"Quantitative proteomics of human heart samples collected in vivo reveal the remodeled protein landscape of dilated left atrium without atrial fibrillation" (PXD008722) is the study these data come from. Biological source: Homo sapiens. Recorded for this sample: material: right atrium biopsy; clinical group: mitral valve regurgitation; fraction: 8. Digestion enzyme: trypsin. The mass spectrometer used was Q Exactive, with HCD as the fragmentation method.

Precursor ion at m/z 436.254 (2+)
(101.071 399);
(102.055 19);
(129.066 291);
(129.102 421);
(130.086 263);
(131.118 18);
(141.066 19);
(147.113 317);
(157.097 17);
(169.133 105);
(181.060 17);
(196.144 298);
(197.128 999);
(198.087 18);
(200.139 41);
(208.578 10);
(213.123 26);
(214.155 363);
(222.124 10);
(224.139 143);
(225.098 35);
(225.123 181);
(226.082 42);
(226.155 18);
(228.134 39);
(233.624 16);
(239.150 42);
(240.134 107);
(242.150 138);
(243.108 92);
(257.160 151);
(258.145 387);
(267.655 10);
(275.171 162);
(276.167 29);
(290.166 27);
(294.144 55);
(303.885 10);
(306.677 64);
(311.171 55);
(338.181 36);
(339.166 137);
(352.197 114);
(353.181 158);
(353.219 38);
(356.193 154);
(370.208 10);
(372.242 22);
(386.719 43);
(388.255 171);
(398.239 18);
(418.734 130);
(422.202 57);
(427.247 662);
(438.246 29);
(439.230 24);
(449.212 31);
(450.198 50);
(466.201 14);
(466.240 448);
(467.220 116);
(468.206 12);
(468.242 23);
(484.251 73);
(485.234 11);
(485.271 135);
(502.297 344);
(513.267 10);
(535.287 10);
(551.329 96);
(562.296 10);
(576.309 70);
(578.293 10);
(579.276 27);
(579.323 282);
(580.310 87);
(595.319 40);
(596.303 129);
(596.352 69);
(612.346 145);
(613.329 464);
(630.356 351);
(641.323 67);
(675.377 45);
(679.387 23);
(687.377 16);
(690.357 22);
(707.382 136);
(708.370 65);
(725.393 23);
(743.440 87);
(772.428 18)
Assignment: QIQNLQK (confidence 99%)
Formula: C37H66N12O12
Theoretical neutral mass: 870.4923 Da
Bonds covered: 6 of 6
Protein match: cAMP-dependent protein kinase type I-alpha regulatory subunit (PRKAR1A, P10644)
Protein's organism: Homo sapiens
Labelled peaks:
mz,ion
101.071,a1
129.102,y1-H2O
130.086,y1-NH3
147.113,y1
200.139,internal NL-CO
214.155,a2
224.139,b2-H2O
225.123,b2-NH3
228.134,internal NL
242.150,b2
243.108,internal QN
257.160,y2-H2O
258.145,y2-NH3
275.171,y2
352.197,b3-H2O
353.181,b3-NH3
356.193,internal IQN
370.208,b3
388.255,y3
427.247,precursor-H2O²⁺
466.240,b4-H2O
467.220,b4-NH3
484.251,b4
485.271,y4-NH3
502.297,y4
579.323,b5-H2O
580.310,b5-NH3
613.329,y5-NH3
630.356,y5
707.382,b6-H2O
708.370,b6-NH3
725.393,b6
743.440,y6